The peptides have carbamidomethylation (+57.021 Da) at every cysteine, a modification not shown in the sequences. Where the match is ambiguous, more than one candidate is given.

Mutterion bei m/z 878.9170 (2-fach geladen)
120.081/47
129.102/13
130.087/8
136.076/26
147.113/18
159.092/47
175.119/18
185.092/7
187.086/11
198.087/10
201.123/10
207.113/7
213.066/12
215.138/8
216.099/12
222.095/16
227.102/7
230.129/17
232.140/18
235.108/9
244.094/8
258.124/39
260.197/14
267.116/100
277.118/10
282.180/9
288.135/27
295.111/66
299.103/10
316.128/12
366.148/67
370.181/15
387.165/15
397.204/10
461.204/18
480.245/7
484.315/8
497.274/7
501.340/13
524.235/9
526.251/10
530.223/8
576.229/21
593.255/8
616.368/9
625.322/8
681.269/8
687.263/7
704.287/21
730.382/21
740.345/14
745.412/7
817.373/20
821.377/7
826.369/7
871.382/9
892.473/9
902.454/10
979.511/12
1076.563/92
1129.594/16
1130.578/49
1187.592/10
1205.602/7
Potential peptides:
  MYAWEPSFEDQILK	confident, 99%
Modifications: none
Theoretical neutral mass: 1755.8178 Da
Mass error: +0.9 ppm
Matched intensity: 69%
Taxon: Spodoptera frugiperda
Observed mass: 1755.819 Da
Peak labels:
  120.081 imm F
  129.102 y1-H2O
  130.087 y1-NH3
  136.076 imm Y
  147.113 y1
  159.092 imm W
  185.092 internal-PS
  207.113 internal-YA-CO
  216.099 internal-DQ-CO
  227.102 internal-EP
  230.129 internal-AW-CO
  235.108 internal-YA
  244.094 internal-DQ
  258.124 internal-AW
  260.197 y2
  267.116 a2
  277.118 internal-FE
  288.135 internal-WE-CO
  295.111 b2
  316.128 internal-WE
  366.148 b3
  387.165 internal-AWE
  461.204 internal-EPSF
  484.315 y4-NH3
  501.340 y4
  576.229 internal-PSFED
  616.368 y5
  681.269 b5
  704.287 internal-PSFEDQ
  745.412 y6
  892.473 y7
  979.511 y8
  1076.563 y9
  1187.592 y10-H2O
  1205.602 y10

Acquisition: The study covers Spodoptera frugiperda and Trichoplusia ni. Digestion was done with trypsin. Charge deconvolution was applied to those fragments whose charge was readable.